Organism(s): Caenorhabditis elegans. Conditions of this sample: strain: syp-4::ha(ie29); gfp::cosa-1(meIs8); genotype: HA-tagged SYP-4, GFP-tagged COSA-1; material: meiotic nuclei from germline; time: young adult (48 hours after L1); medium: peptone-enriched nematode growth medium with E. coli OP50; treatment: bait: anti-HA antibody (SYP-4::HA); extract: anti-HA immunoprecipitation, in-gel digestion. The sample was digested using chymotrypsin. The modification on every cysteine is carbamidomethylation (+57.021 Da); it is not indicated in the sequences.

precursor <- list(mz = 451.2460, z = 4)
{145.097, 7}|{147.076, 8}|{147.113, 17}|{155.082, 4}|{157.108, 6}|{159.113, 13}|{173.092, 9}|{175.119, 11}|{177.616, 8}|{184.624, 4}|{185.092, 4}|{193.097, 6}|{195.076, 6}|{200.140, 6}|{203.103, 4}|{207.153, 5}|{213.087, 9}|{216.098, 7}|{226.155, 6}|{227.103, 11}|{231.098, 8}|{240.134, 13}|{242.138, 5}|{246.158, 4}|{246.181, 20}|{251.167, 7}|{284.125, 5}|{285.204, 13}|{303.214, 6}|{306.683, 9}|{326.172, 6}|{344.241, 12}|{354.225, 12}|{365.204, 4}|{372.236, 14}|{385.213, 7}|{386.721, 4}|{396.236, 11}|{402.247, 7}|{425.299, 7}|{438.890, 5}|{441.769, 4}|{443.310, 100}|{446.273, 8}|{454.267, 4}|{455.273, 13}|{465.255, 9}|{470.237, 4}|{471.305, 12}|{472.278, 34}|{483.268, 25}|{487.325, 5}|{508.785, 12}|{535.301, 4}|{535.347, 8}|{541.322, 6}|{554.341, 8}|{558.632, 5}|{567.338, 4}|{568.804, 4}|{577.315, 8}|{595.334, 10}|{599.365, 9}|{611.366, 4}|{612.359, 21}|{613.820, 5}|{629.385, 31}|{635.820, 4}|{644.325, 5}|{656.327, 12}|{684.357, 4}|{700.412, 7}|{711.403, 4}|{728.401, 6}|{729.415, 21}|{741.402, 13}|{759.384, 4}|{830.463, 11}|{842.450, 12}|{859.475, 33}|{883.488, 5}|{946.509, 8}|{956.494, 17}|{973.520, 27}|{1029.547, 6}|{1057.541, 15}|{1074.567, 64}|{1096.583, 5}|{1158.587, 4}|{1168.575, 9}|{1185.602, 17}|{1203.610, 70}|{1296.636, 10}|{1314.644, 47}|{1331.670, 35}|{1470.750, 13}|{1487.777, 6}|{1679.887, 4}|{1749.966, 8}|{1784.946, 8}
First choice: RKSVQETNTEARRVQ
Certainty: near certain
Alternative assignments: none in contention
Formula: C72H128N28O26 | Calculated mass: 1800.9555 Da | Mass error: -0.3 ppm | Intensity explained: 55% | Species: Caenorhabditis elegans | Precursor neutral mass: 1800.955 Da | Cleavage: one end was not made by the enzyme
Peak assignments: 443.310 = a_4 | 1203.610 = y_10 | 1074.567 = y_9 | 1314.644 = y_11-NH3 | 1331.670 = y_11 | 859.475 = y_7 | 629.385 = y_5 | 973.520 = y_8 | 612.359 = y_5-NH3 | 1185.602 = y_10-H2O | 956.494 = y_8-NH3 | 1057.541 = y_9-NH3 | 372.236 = b_3 | 741.402 = y_6-NH3 | 285.204 = b_2 | 471.305 = b_4 | 344.241 = a_3 | 842.450 = y_7-NH3 | 354.225 = b_3-H2O | 213.087 = int(ET-H2O) | 306.683 = y_5-NH3^2 | 599.365 = b_5 | 147.076 = y_1 | 231.098 = int(ET) | 177.616 = b_3-H2O^2 | 402.247 = y_3 | 700.412 = a_6 | 216.098 = int(TN) | 728.401 = b_6 | 541.322 = y_4-NH3 | 203.103 = int(ET-CO) | 759.384 = y_13^2